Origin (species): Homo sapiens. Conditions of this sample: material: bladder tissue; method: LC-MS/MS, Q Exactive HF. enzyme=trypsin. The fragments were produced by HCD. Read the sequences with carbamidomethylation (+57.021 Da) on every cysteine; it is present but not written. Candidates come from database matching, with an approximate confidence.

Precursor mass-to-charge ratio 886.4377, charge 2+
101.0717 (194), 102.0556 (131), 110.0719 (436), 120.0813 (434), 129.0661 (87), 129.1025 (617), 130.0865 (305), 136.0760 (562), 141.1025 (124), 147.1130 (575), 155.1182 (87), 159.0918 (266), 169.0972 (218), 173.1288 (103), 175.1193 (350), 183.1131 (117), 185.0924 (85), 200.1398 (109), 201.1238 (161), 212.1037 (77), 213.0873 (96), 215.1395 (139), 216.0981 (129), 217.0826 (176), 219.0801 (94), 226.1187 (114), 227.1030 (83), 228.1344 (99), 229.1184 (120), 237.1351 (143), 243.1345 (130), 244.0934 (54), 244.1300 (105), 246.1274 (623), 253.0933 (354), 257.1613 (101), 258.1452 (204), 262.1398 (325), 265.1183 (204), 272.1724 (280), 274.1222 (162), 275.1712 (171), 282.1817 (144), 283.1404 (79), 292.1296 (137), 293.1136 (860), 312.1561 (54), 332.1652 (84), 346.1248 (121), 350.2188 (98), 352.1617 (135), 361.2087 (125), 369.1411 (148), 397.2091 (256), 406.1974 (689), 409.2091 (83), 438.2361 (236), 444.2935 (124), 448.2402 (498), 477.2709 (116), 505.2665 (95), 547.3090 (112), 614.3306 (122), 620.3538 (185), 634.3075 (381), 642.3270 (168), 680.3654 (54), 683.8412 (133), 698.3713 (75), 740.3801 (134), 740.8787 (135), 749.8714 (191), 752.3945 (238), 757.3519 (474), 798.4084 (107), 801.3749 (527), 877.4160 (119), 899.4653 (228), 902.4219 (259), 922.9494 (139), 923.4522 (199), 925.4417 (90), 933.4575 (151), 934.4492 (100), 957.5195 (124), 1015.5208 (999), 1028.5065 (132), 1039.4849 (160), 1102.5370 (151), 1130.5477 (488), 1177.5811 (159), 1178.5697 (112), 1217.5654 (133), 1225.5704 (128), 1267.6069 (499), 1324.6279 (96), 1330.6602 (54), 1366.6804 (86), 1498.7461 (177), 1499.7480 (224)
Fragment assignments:
y9 1015.52
b2 293.11
b3 406.20
y1-H2O 129.10
y1 147.11
imm. Y 136.08
y11 1267.61
y4 448.24
y10 1130.55
b6 757.35
imm. H 110.07
y11++ 634.31
HD internal 253.09
y2 262.14
y1-NH3 130.09
imm. W 159.09
PA internal 169.10
a2 265.12
b5 642.33
b9 1039.48
VH internal 237.14
EL-CO internal 215.14
y13++ M+1 740.88
VHD internal 352.16
y13++ 740.38
y12++ 683.84
imm. E 102.06
EL internal 243.13
b10 1225.57
y3 361.21
PA-CO internal 141.10
a5 614.33
a4 477.27
y5 547.31
y2-H2O 244.13
LVH internal 350.22
DP internal 213.09
b11 1324.63
b4 505.27
b8 925.44
y12 1366.68
DP-CO internal 185.09
PAN internal 283.14
Peptide call: YELVHDPANWVSVDK
Est. probability: 99%
Theoretical neutral mass: 1770.8577 Da
Bond coverage: 12 of 14
Protein: Cadherin-like protein 26 (CDH26, Q8IXH8)
Taxon: Homo sapiens
Precursor neutral mass: 1770.861 Da
Order not fixed by the main ion series: Y1-E2, P7-A8